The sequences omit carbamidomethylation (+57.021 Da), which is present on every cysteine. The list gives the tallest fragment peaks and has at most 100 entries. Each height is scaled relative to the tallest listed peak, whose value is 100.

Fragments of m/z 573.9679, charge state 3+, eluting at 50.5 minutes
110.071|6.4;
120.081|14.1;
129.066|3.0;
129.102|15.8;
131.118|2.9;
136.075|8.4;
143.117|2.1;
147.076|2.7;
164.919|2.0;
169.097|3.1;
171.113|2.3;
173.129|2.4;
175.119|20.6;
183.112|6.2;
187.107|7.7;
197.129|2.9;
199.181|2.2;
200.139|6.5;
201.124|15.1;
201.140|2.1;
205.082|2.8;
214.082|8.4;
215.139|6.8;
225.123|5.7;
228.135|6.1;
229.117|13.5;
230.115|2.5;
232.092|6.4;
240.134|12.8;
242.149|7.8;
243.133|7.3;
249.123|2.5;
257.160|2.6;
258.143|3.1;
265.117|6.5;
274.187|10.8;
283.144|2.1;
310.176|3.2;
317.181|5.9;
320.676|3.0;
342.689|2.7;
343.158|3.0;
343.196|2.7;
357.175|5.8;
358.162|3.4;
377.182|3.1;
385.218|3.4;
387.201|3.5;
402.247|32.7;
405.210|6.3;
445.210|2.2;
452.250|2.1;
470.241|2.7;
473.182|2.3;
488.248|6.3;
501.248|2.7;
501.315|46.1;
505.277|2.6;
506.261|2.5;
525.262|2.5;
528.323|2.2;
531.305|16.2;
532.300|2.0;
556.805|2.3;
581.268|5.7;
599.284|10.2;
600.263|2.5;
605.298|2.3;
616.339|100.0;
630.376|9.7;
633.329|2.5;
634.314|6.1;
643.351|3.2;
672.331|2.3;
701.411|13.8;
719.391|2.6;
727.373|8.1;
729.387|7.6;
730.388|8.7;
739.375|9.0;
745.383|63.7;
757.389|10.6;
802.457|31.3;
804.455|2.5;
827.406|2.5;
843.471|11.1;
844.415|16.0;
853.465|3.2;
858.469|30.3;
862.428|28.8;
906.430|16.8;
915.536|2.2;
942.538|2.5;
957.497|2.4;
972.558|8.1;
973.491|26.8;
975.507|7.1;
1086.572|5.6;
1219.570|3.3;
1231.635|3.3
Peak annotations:
175.119: y1 +R
274.187: y2 +V
402.247: y3 +Q
501.315: y4 +V
616.339: y5 +D
745.383: y6 +E
858.469: y7 +L
973.491: y8 +D
1086.572: y9 +L
258.143: b2 +EK
405.210: b3 +F
506.261: b4 +T
634.314: b5 +Q
862.428: b7 +LD
975.507: b8 +L
1219.570: b10 +ED
257.160: y2-17
385.218: y3-17
727.373: y6-18
240.134: b2-18
387.201: b3-18
488.248: b4-18
729.387: b6-18
730.388: b6-17
844.415: b7-18
957.497: b8-18
200.139: internal VQ-28
201.124: internal LD-28
215.139: internal LE-28
225.123: internal LE-18
228.135: internal VQ
229.117: internal LD
242.149: internal QL
243.133: internal LE
249.123: internal FT
343.158: internal DVQ
343.196: internal TQL
357.175: internal QLD
358.162: internal DLE
377.182: internal FTQ
505.277: internal KFTQ
120.081: F immonium
Proposed peptide: EKFTQLDLEDVQVR
Estimated confidence: 0.99
Modified residues: none | Formula: C75H122N20O26 | Monoisotopic mass: 1718.8839 Da | Precursor error: -1.2 ppm | Protein match: Structural maintenance of chromosomes protein 4 (SMC4, Q9NTJ3) | Observed mass: 1718.882 Da

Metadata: The specimen is from Homo sapiens. The peptides come from proteins digested with trypsin. Ions fragmented via HCD.